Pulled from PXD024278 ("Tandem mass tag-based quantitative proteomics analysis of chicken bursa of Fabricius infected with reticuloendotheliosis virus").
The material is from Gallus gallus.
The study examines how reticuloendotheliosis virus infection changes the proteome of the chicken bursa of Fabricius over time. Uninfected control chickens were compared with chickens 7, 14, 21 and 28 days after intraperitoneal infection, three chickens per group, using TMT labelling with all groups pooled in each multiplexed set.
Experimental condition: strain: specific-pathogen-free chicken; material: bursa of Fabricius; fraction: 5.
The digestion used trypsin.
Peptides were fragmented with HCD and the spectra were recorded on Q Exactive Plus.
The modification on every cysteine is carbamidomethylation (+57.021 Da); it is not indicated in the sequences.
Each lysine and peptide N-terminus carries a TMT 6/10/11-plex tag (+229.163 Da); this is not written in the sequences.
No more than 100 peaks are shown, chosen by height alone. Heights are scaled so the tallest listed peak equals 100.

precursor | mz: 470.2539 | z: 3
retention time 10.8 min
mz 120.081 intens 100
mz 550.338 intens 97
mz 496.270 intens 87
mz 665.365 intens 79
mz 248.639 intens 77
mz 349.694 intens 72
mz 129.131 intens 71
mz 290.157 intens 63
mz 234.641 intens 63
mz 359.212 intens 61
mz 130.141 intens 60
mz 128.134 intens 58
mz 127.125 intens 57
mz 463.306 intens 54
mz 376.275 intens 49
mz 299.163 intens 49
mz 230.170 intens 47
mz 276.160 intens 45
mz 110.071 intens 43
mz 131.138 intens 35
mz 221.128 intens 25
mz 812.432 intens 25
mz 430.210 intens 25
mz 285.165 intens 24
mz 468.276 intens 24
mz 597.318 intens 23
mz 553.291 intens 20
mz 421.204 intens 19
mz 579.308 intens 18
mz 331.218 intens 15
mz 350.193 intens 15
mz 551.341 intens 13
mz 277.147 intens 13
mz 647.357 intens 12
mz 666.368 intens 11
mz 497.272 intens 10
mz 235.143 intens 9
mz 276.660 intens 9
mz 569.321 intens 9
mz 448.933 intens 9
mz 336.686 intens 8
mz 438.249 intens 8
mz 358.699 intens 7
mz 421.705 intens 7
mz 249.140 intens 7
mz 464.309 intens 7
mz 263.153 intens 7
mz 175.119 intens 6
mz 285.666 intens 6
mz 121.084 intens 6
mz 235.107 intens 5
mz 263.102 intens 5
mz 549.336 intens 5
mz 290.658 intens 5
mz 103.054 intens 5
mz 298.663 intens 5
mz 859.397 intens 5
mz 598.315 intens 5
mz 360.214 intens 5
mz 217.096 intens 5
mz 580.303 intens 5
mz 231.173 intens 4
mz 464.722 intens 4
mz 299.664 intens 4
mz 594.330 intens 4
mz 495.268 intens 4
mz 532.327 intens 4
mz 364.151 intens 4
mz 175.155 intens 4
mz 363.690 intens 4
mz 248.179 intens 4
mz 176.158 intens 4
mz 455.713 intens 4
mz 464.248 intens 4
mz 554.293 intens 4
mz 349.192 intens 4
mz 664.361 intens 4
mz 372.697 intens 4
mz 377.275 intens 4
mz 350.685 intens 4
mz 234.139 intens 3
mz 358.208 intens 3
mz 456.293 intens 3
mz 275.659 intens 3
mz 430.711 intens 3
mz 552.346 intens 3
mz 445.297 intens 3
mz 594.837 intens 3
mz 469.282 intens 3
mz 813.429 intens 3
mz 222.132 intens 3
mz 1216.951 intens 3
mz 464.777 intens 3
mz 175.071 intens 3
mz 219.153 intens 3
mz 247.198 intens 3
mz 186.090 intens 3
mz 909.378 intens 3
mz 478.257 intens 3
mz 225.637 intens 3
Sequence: EHTFDSSK
Confidence in the match: confident
Alternative assignments: none close
Formula: C56[13C]8H99N13[15N]2O20; Monoisotopic mass: 1407.7400 Da; Mass error: -0.1 ppm; Share of listed intensity explained: 75%; Bond coverage: 7 of 7; From protein: DNA helicase (V9GW36); Location: 970-977; Organism: Gallus gallus; Observed mass: 1407.740 Da; Order not shown by the fragments: none
Labelled peaks: 110.071: imm(H) | 120.081: imm(F) | 121.084: imm(F) M+1 | 127.125: reporter | 128.134: reporter | 129.131: reporter | 130.141: reporter | 131.138: reporter | 175.071: internal SS | 230.170: intact tag | 231.173: intact tag M+1 | 235.107: internal FD-CO | 248.639: b(2)++ | 249.140: b(2)++ M+1 | 263.102: internal FD | 290.157: b(3)-H2O++ | 290.658: b(3)-H2O++ M+1 | 299.163: b(3)++ | 299.664: b(3)++ M+1 | 331.218: a(1) | 359.212: b(1) | 360.214: b(1) M+1 | 363.690: b(4)-H2O++ | 364.151: internal TFD | 372.697: b(4)++ | 376.275: y(1) | 377.275: y(1) M+1 | 421.204: b(5)-H2O++ | 421.705: b(5)-H2O++ M+1 | 430.210: b(5)++ | 430.711: b(5)++ M+1 | 445.297: y(2)-H2O | 463.306: y(2) | 464.248: precursor-H2O+++ | 464.309: y(2) M+1 | 464.722: b(6)-H2O++ | 468.276: a(2) | 469.282: a(2) M+1 | 478.257: b(2)-H2O | 496.270: b(2) | 497.272: b(2) M+1 | 532.327: y(3)-H2O | 550.338: y(3) | 551.341: y(3) M+1 | 552.346: y(3) M+2 | 569.321: a(3) | 579.308: b(3)-H2O | 597.318: b(3) | 647.357: y(4)-H2O | 665.365: y(4) | 666.368: y(4) M+1 | 812.432: y(5) | 813.429: y(5) M+1